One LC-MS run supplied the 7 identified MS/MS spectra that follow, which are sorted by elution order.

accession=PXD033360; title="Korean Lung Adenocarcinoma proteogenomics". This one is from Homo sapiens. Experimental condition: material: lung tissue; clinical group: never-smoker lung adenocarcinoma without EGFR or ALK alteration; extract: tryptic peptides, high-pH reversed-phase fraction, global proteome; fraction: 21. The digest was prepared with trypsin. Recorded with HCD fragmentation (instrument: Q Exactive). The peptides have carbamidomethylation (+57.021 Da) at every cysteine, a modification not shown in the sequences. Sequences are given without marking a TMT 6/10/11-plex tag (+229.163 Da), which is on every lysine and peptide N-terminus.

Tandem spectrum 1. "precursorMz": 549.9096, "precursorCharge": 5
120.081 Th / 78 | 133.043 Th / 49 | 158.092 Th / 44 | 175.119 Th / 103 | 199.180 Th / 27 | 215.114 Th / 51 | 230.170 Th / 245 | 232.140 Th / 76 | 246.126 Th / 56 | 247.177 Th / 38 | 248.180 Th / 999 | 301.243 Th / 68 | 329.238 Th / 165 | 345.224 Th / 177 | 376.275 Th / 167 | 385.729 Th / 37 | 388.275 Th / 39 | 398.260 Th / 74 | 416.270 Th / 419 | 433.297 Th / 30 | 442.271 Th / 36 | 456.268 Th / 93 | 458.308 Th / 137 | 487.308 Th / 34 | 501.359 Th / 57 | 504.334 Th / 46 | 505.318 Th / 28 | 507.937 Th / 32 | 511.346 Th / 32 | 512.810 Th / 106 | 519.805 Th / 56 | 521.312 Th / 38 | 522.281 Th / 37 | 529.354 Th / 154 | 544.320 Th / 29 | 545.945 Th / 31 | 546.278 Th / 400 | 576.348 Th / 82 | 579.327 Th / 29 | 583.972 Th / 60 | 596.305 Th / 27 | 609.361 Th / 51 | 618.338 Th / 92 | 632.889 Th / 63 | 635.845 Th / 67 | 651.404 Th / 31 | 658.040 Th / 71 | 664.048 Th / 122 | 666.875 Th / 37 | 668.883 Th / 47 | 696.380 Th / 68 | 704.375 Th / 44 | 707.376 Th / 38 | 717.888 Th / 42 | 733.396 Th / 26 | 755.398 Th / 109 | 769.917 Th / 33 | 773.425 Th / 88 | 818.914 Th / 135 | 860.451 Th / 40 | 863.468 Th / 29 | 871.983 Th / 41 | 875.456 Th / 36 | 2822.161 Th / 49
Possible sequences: {"REPWLLPSQHNDIIRDALGQR with an M+2 precursor": 0.85}
Peak identities: 175.119: y1+, 544.320: y5+, 521.312: y9++, 635.845: y11++, 704.375: y12++, 860.451: y15++, 456.268: b5++, 512.810: b6++, 668.883: b9++, 158.092: y1-NH3+, 230.170: intact tag

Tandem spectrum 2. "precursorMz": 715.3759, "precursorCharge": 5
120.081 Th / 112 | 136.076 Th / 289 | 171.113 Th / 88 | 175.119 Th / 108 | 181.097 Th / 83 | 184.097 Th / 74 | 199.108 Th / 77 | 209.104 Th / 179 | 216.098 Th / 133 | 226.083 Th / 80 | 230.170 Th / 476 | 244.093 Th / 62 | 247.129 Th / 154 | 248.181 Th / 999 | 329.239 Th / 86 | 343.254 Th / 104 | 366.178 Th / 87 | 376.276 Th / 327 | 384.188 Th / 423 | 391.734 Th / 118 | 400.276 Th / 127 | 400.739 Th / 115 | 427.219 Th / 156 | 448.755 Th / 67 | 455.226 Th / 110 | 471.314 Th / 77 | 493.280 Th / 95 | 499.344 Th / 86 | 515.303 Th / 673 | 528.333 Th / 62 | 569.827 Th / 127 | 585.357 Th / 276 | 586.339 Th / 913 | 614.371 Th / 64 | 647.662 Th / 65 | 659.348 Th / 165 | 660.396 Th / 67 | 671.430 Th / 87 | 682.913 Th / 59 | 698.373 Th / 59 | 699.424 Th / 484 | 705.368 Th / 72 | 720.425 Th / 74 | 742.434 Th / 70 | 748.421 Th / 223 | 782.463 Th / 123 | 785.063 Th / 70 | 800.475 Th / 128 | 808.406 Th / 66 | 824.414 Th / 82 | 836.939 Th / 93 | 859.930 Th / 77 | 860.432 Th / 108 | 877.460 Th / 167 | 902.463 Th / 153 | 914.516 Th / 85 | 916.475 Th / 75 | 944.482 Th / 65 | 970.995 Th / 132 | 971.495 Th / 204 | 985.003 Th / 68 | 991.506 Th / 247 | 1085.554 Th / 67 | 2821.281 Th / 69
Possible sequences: {"IQGGYENVPTIDIHMNQIGFEREWHK with an M+3 precursor": 0.99}
Peak identities: 376.276: y1+, 659.348: y8++, 836.939: y11++, 902.463: y12++, 970.995: y13++, 647.662: y13+++, 343.254: b1+, 471.314: b2+, 528.333: b3+, 585.357: b4+, 748.421: b5+, 877.460: b6+, 991.506: b7+, 860.432: b6-NH3+, 720.425: a5+, 366.178: int(DIH), 427.219: int(PTID), 120.081: imm(F), 136.076: imm(Y), 230.170: intact tag, 971.495: y13++ iso1

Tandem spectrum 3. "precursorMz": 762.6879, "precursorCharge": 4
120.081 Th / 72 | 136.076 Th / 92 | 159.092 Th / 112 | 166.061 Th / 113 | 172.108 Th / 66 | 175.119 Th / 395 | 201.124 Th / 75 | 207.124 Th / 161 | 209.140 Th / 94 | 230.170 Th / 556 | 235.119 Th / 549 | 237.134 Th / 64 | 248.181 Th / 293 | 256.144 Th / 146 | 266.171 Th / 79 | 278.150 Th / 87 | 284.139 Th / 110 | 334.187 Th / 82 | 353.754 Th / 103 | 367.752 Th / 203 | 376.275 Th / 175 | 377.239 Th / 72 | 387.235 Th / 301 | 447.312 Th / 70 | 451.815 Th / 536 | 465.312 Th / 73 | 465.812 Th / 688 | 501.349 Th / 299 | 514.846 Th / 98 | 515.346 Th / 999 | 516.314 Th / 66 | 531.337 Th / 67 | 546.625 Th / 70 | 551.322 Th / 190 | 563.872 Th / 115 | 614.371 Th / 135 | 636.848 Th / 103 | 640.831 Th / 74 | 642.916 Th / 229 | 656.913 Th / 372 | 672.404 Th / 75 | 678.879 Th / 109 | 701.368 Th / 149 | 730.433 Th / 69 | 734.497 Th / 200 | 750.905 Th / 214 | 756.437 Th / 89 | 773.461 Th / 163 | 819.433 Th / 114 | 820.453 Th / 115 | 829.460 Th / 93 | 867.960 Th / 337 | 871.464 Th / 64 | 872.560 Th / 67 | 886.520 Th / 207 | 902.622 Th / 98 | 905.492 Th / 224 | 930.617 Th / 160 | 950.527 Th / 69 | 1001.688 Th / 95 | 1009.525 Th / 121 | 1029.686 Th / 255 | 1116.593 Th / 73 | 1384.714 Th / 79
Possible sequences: {"FKPVVPWPHVEGVEVDLESIRR with an M+1 precursor": 0.99}
Peak identities: 175.119: y1+, 531.337: y4+, 266.171: y4++, 773.461: y6+, 387.235: y6++, 1116.593: y9+, 636.848: y11++, 701.368: y12++, 750.905: y13++, 819.433: y14++, 546.625: y14+++, 867.960: y15++, 1009.525: y17++, 377.239: b1+, 734.497: b2+, 367.752: b2++, 930.617: b4+, 465.812: b4++, 1029.686: b5+, 515.346: b5++, 563.872: b6++, 656.913: b7++, 516.314: b9+++, 756.437: y6-NH3+, 871.464: y7-NH3+, 1384.714: y12-NH3+, 902.622: a4+, 1001.688: a5+, 201.124: int(SI), 207.124: int(PH-CO), 209.140: int(HV-CO), 235.119: int(PH), 237.134: int(HV), 256.144: int(PW-CO), 284.139: int(PW), 334.187: int(PHV), 120.081: imm(F), 159.092: imm(W), 230.170: intact tag

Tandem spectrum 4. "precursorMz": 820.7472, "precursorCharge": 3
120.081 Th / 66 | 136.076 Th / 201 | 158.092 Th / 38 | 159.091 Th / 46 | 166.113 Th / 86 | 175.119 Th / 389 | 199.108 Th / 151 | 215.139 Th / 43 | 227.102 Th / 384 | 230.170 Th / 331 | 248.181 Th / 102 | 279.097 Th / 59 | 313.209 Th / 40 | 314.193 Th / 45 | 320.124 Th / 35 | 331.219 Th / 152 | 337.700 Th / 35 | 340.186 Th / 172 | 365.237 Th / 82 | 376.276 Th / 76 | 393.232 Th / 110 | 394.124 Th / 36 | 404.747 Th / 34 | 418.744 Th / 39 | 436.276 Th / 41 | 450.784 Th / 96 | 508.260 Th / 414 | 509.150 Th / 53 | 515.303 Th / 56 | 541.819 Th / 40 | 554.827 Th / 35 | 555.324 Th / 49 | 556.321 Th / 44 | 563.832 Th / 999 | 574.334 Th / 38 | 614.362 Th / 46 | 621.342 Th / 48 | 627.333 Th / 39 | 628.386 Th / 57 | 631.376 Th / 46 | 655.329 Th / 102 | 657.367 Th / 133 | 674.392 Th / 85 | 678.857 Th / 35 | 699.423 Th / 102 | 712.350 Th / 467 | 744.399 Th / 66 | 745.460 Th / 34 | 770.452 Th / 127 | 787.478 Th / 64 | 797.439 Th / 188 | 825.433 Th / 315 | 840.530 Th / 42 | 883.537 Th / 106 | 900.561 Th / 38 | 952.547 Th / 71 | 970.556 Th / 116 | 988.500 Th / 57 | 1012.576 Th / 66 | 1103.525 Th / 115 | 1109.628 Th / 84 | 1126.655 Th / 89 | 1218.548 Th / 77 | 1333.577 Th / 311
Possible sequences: {"YDFGIYDDDPEIITLERR with an M+1 precursor": 0.99}
Peak identities: 175.119: y1+, 331.219: y2+, 166.113: y2++, 674.392: y5+, 337.700: y5++, 787.478: y6+, 900.561: y7+, 450.784: y7++, 515.303: y8++, 1126.655: y9+, 563.832: y9++, 621.342: y10++, 678.857: y11++, 393.232: b1+, 508.260: b2+, 655.329: b3+, 712.350: b4+, 825.433: b5+, 988.500: b6+, 1103.525: b7+, 1218.548: b8+, 1333.577: b9+, 158.092: y1-NH3+, 313.209: y2-H2O+, 314.193: y2-NH3+, 556.321: y4-NH3+, 657.367: y5-NH3+, 770.452: y6-NH3+, 883.537: y7-NH3+, 1012.576: y8-NH3+, 1109.628: y9-NH3+, 554.827: y9-H2O++, 365.237: a1+, 627.333: a3+, 797.439: a5+, 199.108: int(PE-CO), 215.139: int(IT), 227.102: int(PE), 279.097: int(YD), 320.124: int(DFG), 340.186: int(PEI), 394.124: int(YDD), 509.150: int(YDDD), 120.081: imm(F), 136.076: imm(Y), 230.170: intact tag, 555.324: y9-H2O++ iso1

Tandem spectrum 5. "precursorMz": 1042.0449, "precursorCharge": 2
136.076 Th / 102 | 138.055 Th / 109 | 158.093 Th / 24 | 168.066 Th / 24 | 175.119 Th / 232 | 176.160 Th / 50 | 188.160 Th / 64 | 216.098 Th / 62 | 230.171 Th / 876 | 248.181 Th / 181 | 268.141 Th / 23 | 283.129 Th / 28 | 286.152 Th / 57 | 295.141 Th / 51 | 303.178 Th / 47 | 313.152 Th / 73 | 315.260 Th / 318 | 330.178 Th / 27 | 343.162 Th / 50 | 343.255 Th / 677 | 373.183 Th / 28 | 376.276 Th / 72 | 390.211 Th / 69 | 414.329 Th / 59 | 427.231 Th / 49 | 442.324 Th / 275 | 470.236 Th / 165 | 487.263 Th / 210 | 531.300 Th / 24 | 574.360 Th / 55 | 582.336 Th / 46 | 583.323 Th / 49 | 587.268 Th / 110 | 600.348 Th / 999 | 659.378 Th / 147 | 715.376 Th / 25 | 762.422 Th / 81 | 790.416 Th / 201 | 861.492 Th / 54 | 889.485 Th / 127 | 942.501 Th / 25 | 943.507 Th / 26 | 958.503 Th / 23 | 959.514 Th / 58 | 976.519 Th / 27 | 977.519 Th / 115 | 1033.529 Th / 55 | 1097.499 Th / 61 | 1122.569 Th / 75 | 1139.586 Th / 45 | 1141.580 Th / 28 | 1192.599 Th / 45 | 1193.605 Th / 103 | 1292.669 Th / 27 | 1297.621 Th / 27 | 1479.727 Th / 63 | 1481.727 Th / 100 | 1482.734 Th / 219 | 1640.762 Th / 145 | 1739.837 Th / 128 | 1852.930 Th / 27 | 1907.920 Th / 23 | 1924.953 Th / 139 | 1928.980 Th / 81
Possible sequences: {"LVCGMVSYLNDLPSQR with an M+2 precursor": 0.99}
Peak identities: 175.119: y1+, 303.178: y2+, 390.211: y3+, 487.263: y4+, 600.348: y5+, 715.376: y6+, 942.501: y8+, 1192.599: y10+, 1479.727: y13+, 343.255: b1+, 442.324: b2+, 659.378: b4+, 790.416: b5+, 889.485: b6+, 976.519: b7+, 1139.586: b8+, 1481.727: b11+, 158.093: y1-NH3+, 286.152: y2-NH3+, 373.183: y3-NH3+, 470.236: y4-NH3+, 582.336: y5-H2O+, 583.323: y5-NH3+, 958.503: b7-H2O+, 315.260: a1+, 414.329: a2+, 574.360: a3+, 762.422: a5+, 861.492: a6+, 216.098: int(SQ), 295.141: int(PSQ-H2O), 313.152: int(PSQ), 343.162: int(LND), 136.076: imm(Y), 230.171: intact tag, 943.507: y8+ iso1, 959.514: b7-H2O+ iso1, 977.519: b7+ iso1, 1193.605: y10+ iso1, 1482.734: b11+ iso1

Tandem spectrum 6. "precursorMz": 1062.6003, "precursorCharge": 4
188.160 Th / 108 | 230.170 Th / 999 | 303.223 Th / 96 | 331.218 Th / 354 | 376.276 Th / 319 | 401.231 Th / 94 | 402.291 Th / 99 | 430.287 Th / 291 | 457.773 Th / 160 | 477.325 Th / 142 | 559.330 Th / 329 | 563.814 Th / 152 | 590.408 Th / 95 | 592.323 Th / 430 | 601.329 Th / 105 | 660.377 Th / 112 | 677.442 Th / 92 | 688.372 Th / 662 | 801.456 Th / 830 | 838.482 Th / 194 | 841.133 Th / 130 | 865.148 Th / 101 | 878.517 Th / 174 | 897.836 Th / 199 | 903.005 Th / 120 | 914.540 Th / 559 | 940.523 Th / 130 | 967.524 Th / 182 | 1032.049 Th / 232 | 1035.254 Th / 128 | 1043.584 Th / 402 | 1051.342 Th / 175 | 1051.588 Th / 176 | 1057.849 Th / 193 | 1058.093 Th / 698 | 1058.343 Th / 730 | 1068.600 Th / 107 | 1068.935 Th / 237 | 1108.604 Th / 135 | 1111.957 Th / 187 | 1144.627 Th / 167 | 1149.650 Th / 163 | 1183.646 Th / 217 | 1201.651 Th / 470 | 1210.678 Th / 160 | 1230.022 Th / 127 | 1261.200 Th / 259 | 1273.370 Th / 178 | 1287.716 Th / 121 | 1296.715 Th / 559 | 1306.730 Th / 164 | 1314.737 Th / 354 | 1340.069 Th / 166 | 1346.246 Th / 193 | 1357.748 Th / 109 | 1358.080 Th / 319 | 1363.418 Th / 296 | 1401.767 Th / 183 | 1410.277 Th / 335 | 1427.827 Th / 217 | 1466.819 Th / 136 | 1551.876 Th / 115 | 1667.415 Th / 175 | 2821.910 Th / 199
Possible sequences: {"TVEELLETGLIQVATKEEELNAIRTENSSLTK with an M+1 precursor": 0.99}
Peak identities: 376.276: y1+, 477.325: y2+, 590.408: y3+, 677.442: y4+, 878.517: y6+, 1108.604: y8+, 838.482: y13++, 903.005: y14++, 967.524: y15++, 1032.049: y16++, 1210.678: y17++, 1261.200: y18++, 841.133: y18+++, 1296.715: y19++, 1346.246: y20++, 897.836: y20+++, 1410.277: y21++, 940.523: y21+++, 1466.819: y22++, 1551.876: y24++, 1068.600: y25+++, 1230.022: y29+++, 331.218: b1+, 430.287: b2+, 559.330: b3+, 688.372: b4+, 801.456: b5+, 914.540: b6+, 1043.584: b7+, 1144.627: b8+, 1201.651: b9+, 1314.737: b10+, 1427.827: b11+, 1287.716: y19-H2O++, 1401.767: y21-NH3++, 1183.646: b9-H2O+, 303.223: a1+, 402.291: a2+, 660.377: a4+, 1057.849: prec-H2O++++, 1058.093: prec-NH3++++, 230.170: intact tag, 1058.343: prec-NH3++++ iso1, 1068.935: y25+++ iso1

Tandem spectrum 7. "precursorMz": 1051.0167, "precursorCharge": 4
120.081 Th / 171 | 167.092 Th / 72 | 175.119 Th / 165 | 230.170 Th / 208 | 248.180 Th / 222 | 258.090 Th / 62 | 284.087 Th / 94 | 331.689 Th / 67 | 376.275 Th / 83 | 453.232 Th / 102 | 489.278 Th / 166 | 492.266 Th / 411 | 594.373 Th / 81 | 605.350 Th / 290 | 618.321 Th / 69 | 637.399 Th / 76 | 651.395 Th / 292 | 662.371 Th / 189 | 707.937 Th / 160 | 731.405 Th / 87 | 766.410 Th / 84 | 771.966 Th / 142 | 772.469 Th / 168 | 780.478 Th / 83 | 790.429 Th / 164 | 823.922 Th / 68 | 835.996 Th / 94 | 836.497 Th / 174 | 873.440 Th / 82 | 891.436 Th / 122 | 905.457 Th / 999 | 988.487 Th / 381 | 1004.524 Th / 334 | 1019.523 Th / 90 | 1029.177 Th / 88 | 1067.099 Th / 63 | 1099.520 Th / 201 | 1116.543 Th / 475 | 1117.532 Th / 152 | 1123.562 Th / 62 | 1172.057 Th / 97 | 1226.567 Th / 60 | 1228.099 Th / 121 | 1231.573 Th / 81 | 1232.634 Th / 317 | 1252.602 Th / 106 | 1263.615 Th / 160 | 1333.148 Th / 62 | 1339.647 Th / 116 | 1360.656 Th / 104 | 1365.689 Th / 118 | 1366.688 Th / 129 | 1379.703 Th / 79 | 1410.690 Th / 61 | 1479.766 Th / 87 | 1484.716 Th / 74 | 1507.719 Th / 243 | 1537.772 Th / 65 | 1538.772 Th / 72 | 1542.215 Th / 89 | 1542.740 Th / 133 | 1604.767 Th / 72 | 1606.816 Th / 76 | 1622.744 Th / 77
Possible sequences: {"FDLGQDVIDFTGHALALYRTDDYLDQPCLETVNR with an M+1 precursor": 0.99}
Peak identities: 175.119: y1+, 489.278: y4+, 618.321: y5+, 731.405: y6+, 891.436: y7+, 988.487: y8+, 1116.543: y9+, 1231.573: y10+, 1507.719: y12+, 1622.744: y13+, 1228.099: y20++, 1263.615: y21++, 1360.656: y23++, 1484.716: y25++, 1542.215: y26++, 492.266: b2+, 605.350: b3+, 662.371: b4+, 790.429: b5+, 905.457: b6+, 1004.524: b7+, 1232.634: b9+, 1379.703: b10+, 1537.772: b12+, 873.440: b14++, 1099.520: y9-NH3+, 258.090: int(PC), 120.081: imm(F), 230.170: intact tag, 1538.772: b12+ iso1